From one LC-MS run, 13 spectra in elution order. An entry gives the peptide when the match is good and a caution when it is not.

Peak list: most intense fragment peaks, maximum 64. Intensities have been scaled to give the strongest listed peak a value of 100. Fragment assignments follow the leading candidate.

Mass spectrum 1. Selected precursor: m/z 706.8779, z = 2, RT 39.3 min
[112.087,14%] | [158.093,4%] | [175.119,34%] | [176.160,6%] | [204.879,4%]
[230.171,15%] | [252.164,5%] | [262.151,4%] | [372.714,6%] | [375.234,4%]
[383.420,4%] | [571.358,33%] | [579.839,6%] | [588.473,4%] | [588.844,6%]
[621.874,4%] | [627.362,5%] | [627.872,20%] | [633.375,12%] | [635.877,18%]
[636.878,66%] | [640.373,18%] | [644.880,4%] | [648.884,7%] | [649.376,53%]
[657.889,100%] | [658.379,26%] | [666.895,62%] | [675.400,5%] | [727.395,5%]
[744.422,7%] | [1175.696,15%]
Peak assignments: 175.119 = y1 | 262.151 = y2 | 375.234 = y3 | 571.358 = y5 | 675.400 = b4 | 158.093 = y1-NH3 | 640.373 = y6-H3PO4 | 658.379 = b4-NH3 | 744.422 = b5-H3PO4 | 372.714 = b5-H3PO4^2 | 657.889 = precursor-H3PO4^2 | 112.087 = imm R-NH3 | 230.171 = intact tag
Ranked matches:
#1 [TMT6plex]-TTSRS[Phospho]PVLSR - 98%
Error: +1.8 ppm | Precursor neutral mass: 1411.741 Da

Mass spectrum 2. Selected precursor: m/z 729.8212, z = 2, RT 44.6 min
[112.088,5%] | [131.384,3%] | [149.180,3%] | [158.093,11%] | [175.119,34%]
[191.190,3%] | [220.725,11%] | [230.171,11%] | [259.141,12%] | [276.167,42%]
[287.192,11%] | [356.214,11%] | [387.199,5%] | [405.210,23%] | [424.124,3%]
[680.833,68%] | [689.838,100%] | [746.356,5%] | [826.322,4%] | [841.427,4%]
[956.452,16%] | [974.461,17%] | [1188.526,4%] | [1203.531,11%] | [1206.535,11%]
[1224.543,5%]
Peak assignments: 175.119 = y1 | 276.167 = y2 | 405.210 = y3 | 287.192 = b1 | 826.322 = b5 | 158.093 = y1-NH3 | 259.141 = y2-NH3 | 387.199 = y3-H2O | 356.214 = b2-H3PO4 | 841.427 = b6-H3PO4 | 956.452 = b7-H3PO4 | 680.833 = precursor-H3PO4^2 | 112.088 = imm R-NH3 | 230.171 = intact tag
Ranked matches:
#1 [TMT6plex]-GS[Phospho]EENLDETR - 99%
Error: +2.8 ppm | Precursor neutral mass: 1457.628 Da

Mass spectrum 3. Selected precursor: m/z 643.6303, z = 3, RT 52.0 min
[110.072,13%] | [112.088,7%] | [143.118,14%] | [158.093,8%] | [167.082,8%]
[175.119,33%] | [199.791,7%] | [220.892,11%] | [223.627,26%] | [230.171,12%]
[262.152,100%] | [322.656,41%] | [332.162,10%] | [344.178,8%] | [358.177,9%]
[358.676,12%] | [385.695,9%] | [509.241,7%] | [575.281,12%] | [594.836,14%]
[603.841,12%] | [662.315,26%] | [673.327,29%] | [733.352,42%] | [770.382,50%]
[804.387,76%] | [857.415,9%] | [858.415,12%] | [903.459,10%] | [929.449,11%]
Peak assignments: 175.119 = y1 | 262.152 = y2 | 575.281 = b3 | 662.315 = b4 | 733.352 = b5 | 804.387 = b6 | 903.459 = b7 | 158.093 = y1-NH3 | 673.327 = y7-H3PO4 | 770.382 = y8-H3PO4 | 385.695 = y8-H3PO4^2 | 857.415 = y9-H3PO4 | 112.088 = imm R-NH3 | 230.171 = intact tag
Ranked matches:
#1 [TMT6plex]-C[Carbamidomethyl]GQSAAVASPGGS[Phospho]IDSR - 98%
Error: +1.5 ppm | Precursor neutral mass: 1927.869 Da

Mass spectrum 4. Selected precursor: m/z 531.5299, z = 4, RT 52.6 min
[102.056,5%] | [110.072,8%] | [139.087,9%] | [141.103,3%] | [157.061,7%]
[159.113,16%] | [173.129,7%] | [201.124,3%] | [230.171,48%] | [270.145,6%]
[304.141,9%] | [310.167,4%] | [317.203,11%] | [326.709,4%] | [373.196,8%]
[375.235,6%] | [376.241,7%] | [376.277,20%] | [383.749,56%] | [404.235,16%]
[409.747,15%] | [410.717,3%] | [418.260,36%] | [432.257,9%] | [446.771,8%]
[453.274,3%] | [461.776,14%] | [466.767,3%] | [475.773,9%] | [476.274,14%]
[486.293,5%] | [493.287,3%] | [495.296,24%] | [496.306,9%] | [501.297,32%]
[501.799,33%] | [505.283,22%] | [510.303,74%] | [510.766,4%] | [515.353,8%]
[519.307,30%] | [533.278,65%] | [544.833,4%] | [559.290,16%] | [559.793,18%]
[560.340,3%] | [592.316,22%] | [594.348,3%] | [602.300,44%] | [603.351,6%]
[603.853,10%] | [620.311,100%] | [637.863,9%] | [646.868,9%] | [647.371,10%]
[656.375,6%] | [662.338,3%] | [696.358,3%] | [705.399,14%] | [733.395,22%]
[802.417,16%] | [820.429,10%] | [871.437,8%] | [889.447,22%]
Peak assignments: 376.277 = y1 | 383.749 = y4^2 | 510.766 = y6^2 | 559.290 = y7^2 | 373.196 = y7^3 | 317.203 = b1 | 404.235 = b2 | 533.278 = b3 | 620.311 = b4 | 733.395 = b5 | 820.429 = b6 | 515.353 = y2-NH3 | 326.709 = y3-NH3^2 | 375.235 = y4-NH3^2 | 418.260 = y5-H3PO4^2 | 461.776 = y6-H3PO4^2 | 510.303 = y7-H3PO4^2 | 603.351 = y9-H3PO4^2 | 646.868 = y10-H3PO4^2 | 602.300 = b4-H2O | 802.417 = b6-H2O | 889.447 = b7-H2O | 376.241 = a2 | 505.283 = a3 | 592.316 = a4 | 705.399 = a5 | 173.129 = int. SL-CO | 201.124 = int. SL | 102.056 = imm E | 110.072 = imm H | 230.171 = intact tag | 559.793 = y7^2 iso1 | 647.371 = y10-H3PO4^2 iso1
Ranked matches:
#1 [TMT6plex]-SSESLSSVPSS[Phospho]PHRK[TMT6plex] - 98%
Error: +3.7 ppm | Precursor neutral mass: 2122.090 Da

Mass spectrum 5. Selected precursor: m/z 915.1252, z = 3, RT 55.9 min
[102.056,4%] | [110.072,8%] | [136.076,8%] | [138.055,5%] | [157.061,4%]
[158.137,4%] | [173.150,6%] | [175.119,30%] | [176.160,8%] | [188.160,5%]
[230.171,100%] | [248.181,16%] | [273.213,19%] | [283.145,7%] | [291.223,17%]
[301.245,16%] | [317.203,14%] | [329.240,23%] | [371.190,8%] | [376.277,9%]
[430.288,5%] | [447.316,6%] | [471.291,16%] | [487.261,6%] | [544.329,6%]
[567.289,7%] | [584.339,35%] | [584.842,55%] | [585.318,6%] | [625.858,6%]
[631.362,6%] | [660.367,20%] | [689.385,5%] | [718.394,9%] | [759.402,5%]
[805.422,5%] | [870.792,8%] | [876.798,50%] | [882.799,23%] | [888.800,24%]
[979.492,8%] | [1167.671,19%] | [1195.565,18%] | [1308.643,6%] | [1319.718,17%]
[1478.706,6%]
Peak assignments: 175.119 = y1 | 487.261 = y4 | 471.291 = y6^2 | 1167.671 = y8 | 584.339 = y8^2 | 329.240 = b1 | 430.288 = b2 | 544.329 = b4 | 631.362 = b5 | 718.394 = b6 | 805.422 = b7 | 979.492 = b9 | 1195.565 = b11 | 1308.643 = b12 | 567.289 = y5-NH3 | 625.858 = y9-H3PO4^2 | 1478.706 = b14-H3PO4 | 301.245 = a1 | 102.056 = imm E | 230.171 = intact tag
Ranked matches:
#1 [TMT6plex]-VTGGSSSSSSELST[Phospho]PEK[TMT6plex]PPSQR - 95%
Error: +2.1 ppm | Precursor neutral mass: 2742.354 Da

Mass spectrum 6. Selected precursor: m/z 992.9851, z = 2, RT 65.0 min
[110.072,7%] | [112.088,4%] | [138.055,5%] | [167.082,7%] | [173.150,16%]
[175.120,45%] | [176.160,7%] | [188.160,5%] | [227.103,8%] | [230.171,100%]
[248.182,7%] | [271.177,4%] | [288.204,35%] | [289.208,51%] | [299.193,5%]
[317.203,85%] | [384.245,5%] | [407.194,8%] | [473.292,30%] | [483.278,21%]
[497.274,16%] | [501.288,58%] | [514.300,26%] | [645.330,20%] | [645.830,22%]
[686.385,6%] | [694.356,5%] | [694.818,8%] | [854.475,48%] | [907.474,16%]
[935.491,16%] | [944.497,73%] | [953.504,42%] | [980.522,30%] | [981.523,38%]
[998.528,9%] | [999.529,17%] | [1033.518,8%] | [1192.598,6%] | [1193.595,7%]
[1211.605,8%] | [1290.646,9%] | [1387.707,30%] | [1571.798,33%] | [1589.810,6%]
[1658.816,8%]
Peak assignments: 175.120 = y1 | 288.204 = y2 | 514.300 = y4 | 686.385 = y6 | 854.475 = y8 | 317.203 = b1 | 501.288 = b3 | 907.474 = b7 | 271.177 = y2-NH3 | 497.274 = y4-NH3 | 980.522 = y10-H3PO4 | 1192.598 = y12-H3PO4 | 645.330 = y13-H3PO4^2 | 483.278 = b3-H2O | 1033.518 = b9-H3PO4 | 289.208 = a1 | 473.292 = a3 | 227.103 = int. PE | 407.194 = int. PPPD | 112.088 = imm R-NH3 | 230.171 = intact tag | 645.830 = y13-H3PO4^2 iso1 | 1193.595 = y12-H3PO4 iso1
Ranked matches:
#1 [TMT6plex]-SPSPPPDGS[Phospho]PAATPEIR - 99%
Error: +2.6 ppm | Precursor neutral mass: 1983.956 Da

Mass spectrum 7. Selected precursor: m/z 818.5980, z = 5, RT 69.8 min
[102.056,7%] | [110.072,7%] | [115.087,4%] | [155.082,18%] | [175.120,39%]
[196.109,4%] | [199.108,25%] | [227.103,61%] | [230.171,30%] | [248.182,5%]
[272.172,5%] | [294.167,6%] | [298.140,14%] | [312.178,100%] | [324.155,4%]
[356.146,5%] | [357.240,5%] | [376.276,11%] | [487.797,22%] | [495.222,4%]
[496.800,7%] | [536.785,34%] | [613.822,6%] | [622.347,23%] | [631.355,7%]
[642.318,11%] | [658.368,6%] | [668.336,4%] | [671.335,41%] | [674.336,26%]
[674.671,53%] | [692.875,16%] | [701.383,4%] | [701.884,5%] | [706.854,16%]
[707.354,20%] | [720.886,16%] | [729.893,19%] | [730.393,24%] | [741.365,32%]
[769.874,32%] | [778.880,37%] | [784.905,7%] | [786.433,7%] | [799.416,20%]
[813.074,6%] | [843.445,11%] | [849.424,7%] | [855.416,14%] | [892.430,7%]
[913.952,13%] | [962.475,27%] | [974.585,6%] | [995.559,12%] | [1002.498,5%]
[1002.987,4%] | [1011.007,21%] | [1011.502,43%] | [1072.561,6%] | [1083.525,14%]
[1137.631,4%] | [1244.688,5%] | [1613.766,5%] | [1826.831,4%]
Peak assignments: 175.120 = y1 | 312.178 = y2 | 995.559 = y6 | 1137.631 = y8 | 784.905 = y13^2 | 849.424 = y14^2 | 913.952 = y15^2 | 962.475 = y16^2 | 1011.007 = y17^2 | 674.336 = y17^3 | 1072.561 = b5 | 536.785 = b5^2 | 613.822 = b7^2 | 671.335 = b8^2 | 706.854 = b9^2 | 778.880 = b11^2 | 1083.525 = b18^2 | 294.167 = y2-H2O | 357.240 = b3-H3PO4^2 | 974.585 = b5-H3PO4 | 487.797 = b5-H3PO4^2 | 622.347 = b8-H3PO4^2 | 701.383 = b10-H3PO4^2 | 741.365 = b10-H2O^2 | 729.893 = b11-H3PO4^2 | 769.874 = b11-H2O^2 | 155.082 = int. PG | 199.108 = int. PE-CO | 227.103 = int. PE | 298.140 = int. PEA | 324.155 = int. PPE | 356.146 = int. PEE | 102.056 = imm E | 110.072 = imm H | 230.171 = intact tag | 674.671 = y17^3 iso1 | 701.884 = b10-H3PO4^2 iso1 | 707.354 = b9^2 iso1 | 730.393 = b11-H3PO4^2 iso1 | 1011.502 = y17^2 iso1
Ranked matches:
#1 [TMT6plex]-K[TMT6plex]GS[Phospho]FNPGDASGPEAAGSPPEEGGTSEAAPNK[TMT6plex]DHR - 90%
Error: +1.3 ppm | Precursor neutral mass: 4087.954 Da

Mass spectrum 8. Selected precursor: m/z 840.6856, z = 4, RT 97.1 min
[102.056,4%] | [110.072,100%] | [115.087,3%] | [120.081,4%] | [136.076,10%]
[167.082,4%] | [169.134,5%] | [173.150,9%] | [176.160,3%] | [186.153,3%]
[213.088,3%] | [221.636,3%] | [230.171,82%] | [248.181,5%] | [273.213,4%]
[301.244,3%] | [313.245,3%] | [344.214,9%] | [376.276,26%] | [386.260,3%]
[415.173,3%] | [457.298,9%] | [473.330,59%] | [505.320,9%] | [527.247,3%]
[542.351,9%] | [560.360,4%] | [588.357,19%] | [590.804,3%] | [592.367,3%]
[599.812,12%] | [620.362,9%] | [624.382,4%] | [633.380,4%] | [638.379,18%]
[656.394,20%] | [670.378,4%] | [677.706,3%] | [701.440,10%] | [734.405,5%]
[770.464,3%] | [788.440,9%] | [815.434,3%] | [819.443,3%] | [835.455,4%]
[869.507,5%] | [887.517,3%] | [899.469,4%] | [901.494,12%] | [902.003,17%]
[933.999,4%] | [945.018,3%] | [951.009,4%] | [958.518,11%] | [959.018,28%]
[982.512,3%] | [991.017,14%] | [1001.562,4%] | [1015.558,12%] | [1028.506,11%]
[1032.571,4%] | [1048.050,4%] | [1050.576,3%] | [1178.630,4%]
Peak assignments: 376.276 = y1 | 473.330 = y2 | 344.214 = b1 | 457.298 = b2 | 620.362 = b3 | 734.405 = b4 | 835.455 = b5 | 670.378 = b7^2 | 819.443 = b10^2 | 542.351 = y3-H3PO4 | 656.394 = y4-H3PO4 | 869.507 = y6-H3PO4 | 1032.571 = y7-H3PO4 | 592.367 = a3 | 415.173 = int. HYN | 527.247 = int. PSNLD | 110.072 = imm H | 136.076 = imm Y | 230.171 = intact tag
Ranked matches:
#1 [TMT6plex]-NLYNTM[Oxidation]K[TMT6plex]PSNLDNLHYNVNS[Phospho]PK[TMT6plex] - 98%
Error: +4.3 ppm | Precursor neutral mass: 3358.713 Da

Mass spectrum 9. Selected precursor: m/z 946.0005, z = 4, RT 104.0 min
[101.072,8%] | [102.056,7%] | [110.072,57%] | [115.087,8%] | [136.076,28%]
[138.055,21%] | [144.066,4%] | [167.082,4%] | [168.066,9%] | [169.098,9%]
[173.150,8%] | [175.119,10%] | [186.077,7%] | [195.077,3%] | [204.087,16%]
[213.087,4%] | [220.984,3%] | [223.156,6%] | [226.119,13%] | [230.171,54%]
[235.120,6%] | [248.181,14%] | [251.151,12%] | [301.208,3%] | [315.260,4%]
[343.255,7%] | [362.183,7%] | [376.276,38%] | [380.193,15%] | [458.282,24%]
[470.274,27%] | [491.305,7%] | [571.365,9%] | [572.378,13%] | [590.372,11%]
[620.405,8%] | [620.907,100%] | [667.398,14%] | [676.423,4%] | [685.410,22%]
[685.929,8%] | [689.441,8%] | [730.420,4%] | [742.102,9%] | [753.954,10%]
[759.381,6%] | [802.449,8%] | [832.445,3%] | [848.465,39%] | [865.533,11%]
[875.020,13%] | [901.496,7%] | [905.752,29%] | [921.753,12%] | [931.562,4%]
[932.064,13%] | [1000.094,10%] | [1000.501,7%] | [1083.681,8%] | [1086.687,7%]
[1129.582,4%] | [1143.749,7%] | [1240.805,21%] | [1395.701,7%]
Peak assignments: 376.276 = y1 | 491.305 = y2 | 590.372 = y3 | 689.441 = y4 | 1143.749 = y6 | 572.378 = y6^2 | 1240.805 = y7 | 620.907 = y7^2 | 753.954 = y9^2 | 875.020 = y11^2 | 931.562 = y12^2 | 1000.094 = y13^2 | 742.102 = y15^3 | 343.255 = b1 | 458.282 = b2 | 571.365 = b3 | 685.410 = b4 | 832.445 = b5 | 676.423 = y8-H2O^2 | 667.398 = b4-H2O | 1129.582 = b8-H3PO4 | 315.260 = a1 | 223.156 = int. HL-CO | 226.119 = int. PQ | 251.151 = int. HL | 362.183 = int. HLE-H2O | 380.193 = int. HLE | 865.533 = int. PPK[TMT6plex]VVD | 101.072 = imm Q | 102.056 = imm E | 110.072 = imm H | 230.171 = intact tag
Ranked matches:
#1 [TMT6plex]-LDLNM[Oxidation]LS[Phospho]DSENPQHLELHEPPK[TMT6plex]VVDK[TMT6plex] - 70%
#2 [TMT6plex]-LDLNM[Oxidation]LSDS[Phospho]ENPQHLELHEPPK[TMT6plex]VVDK[TMT6plex] - 25%
Precursor neutral mass: 3779.973 Da

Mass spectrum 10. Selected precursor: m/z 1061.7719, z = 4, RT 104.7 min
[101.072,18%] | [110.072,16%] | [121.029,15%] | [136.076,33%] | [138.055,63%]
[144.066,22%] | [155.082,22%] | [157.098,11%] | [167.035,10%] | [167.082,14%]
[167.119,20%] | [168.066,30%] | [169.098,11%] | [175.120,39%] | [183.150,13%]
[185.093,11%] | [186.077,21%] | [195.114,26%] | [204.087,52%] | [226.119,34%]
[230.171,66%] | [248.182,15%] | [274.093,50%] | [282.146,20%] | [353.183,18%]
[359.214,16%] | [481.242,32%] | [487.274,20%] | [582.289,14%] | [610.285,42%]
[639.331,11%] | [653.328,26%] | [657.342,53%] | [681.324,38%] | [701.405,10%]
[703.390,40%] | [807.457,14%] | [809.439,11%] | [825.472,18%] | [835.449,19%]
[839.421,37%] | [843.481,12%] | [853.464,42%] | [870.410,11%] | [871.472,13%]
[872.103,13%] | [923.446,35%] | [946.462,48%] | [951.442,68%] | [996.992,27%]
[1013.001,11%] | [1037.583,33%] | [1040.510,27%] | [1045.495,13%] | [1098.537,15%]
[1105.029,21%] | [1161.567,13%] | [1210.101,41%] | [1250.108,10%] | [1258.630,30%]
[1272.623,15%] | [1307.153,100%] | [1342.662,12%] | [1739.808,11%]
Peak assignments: 175.120 = y1 | 703.390 = y6 | 1739.808 = y17 | 870.410 = y17^2 | 996.992 = y19^2 | 1040.510 = y20^2 | 1105.029 = y21^2 | 1161.567 = y22^2 | 1210.101 = y23^2 | 1258.630 = y24^2 | 839.421 = y24^3 | 1307.153 = y25^2 | 1342.662 = y26^2 | 1098.537 = y32^3 | 359.214 = b1 | 487.274 = b2 | 951.442 = b6 | 1250.108 = y24-NH3^2 | 657.342 = b4-H3PO4 | 853.464 = b6-H3PO4 | 923.446 = a6 | 282.146 = int. PPS | 353.183 = int. PPSA | 481.242 = int. PPSAQ | 610.285 = int. PPSAQE | 101.072 = imm Q | 230.171 = intact tag
Ranked matches:
#1 [TMT6plex]-EQTS[Phospho]PVPPSAQEAPPPLESPRPPGPPATSGC[Carbamidomethyl]DLAGTWR - 50%
#2 [TMT6plex]-EQT[Phospho]SPVPPSAQEAPPPLESPRPPGPPATSGC[Carbamidomethyl]DLAGTWR - 35%
Precursor neutral mass: 4243.058 Da

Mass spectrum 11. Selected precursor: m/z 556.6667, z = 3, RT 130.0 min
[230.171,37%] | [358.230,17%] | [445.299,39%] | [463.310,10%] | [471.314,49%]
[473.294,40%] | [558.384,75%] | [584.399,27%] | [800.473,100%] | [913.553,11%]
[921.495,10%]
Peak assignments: 358.230 = b1 | 471.314 = b2 | 584.399 = b3 | 800.473 = b5 | 913.553 = b6 | 445.299 = y2-H3PO4 | 558.384 = y3-H3PO4 | 230.171 = intact tag
Ranked matches:
#1 [TMT6plex]-QLITDLVIS[Phospho]K[TMT6plex] - 99%
Error: +6.4 ppm | Precursor neutral mass: 1666.978 Da

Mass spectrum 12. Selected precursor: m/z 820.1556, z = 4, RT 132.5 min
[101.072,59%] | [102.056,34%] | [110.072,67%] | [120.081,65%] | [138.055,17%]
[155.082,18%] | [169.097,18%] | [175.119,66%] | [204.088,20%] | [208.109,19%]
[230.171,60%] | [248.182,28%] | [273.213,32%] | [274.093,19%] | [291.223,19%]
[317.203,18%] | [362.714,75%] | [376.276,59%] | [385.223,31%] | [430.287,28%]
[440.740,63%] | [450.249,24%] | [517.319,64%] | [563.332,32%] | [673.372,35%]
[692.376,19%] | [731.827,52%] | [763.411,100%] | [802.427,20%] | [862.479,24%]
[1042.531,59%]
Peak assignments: 175.119 = y1 | 450.249 = y3 | 563.332 = y4 | 692.376 = y5 | 763.411 = y6 | 862.479 = y7 | 317.203 = b1 | 430.287 = b2 | 517.319 = b3 | 673.372 = b5-H3PO4 | 101.072 = imm Q | 102.056 = imm E | 120.081 = imm F | 230.171 = intact tag
Ranked matches:
#1 [TMT6plex]-SLSSS[Phospho]PQAQPPRPAELSDEEVAELFQR - 65%
#2 [TMT6plex]-SLSS[Phospho]SPQAQPPRPAELSDEEVAELFQR - 25%
Precursor neutral mass: 3276.593 Da

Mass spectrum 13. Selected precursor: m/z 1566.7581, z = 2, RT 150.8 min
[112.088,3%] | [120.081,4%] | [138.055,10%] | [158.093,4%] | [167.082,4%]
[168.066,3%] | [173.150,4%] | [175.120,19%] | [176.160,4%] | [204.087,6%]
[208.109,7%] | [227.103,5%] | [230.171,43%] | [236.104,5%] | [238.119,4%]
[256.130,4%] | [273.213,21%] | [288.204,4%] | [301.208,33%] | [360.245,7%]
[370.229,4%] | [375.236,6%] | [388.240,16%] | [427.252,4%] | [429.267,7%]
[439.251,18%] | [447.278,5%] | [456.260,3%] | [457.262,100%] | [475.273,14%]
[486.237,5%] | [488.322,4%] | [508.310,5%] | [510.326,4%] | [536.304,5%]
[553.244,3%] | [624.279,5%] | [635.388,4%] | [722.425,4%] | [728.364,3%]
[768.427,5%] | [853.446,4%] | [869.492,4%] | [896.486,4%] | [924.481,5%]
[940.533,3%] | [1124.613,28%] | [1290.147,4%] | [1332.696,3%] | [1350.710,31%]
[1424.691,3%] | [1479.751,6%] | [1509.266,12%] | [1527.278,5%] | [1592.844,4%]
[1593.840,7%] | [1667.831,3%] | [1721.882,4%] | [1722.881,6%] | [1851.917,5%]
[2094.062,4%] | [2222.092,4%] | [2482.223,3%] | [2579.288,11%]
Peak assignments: 175.120 = y1 | 288.204 = y2 | 375.236 = y3 | 488.322 = y4 | 635.388 = y5 | 722.425 = y6 | 869.492 = y7 | 940.533 = y8 | 1124.613 = y10 | 1350.710 = y12 | 1479.751 = y13 | 1592.844 = y14 | 1721.882 = y15 | 301.208 = b1 | 388.240 = b2 | 475.273 = b3 | 158.093 = y1-NH3 | 1332.696 = y12-H2O | 370.229 = b2-H2O | 457.262 = b3-H2O | 273.213 = a1 | 360.245 = a2 | 447.278 = a3 | 227.103 = int. EP | 238.119 = int. PSA-H2O | 256.130 = int. PSA | 112.088 = imm R-NH3 | 120.081 = imm F | 230.171 = intact tag | 1593.840 = y14 iso1 | 1722.881 = y15 iso1
Ranked matches:
#1 [TMT6plex]-ASSPPY[Phospho]GALEEELEPEPSAFSFLSLR - 90%
#2 [TMT6plex]-ASS[Phospho]PPYGALEEELEPEPSAFSFLSLR - 5%
Error: +2.3 ppm | Precursor neutral mass: 3131.502 Da

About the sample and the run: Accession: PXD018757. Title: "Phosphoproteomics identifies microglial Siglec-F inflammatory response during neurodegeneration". Sample from Mus musculus. The peptides result from digestion with trypsin. Fragmented using HCD.